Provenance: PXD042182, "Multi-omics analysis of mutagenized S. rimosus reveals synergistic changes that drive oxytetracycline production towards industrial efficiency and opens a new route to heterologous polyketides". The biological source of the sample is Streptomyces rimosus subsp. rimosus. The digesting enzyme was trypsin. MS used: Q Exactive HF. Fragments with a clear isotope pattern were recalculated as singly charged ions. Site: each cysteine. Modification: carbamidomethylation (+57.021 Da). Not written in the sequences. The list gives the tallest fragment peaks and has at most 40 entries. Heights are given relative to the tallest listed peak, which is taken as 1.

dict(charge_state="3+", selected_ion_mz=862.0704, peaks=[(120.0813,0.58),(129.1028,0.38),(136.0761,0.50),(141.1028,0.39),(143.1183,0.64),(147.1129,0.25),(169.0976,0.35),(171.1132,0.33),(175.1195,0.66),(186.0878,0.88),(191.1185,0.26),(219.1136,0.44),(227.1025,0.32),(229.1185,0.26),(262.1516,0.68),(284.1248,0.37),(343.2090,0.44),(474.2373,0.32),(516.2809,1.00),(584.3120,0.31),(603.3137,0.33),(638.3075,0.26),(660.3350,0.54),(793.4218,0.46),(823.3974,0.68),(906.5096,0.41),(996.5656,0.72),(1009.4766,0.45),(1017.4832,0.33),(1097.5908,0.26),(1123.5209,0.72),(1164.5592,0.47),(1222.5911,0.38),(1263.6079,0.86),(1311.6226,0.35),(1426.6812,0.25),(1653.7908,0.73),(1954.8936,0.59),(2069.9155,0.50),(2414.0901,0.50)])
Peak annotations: y1 +R (175.1195); y2 +S (262.1516); y4 +PD (474.2373); y14 (1653.7908); y17 +DWD (2069.9155); y21 (2414.0901); b2 +AV (171.1132); a2 (143.1183); Imm-F (120.0813); Imm-Y (136.0761)
Assignment: AVSGSIDWDEAVYGYHFGRPDSR [probable]
Mass error: +4.4 ppm
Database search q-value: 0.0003
From protein: Glycogen debranching enzyme (glgX2, A0ABY3YVZ3)
Location: 98-120
Neutral mass: 2583.189 Da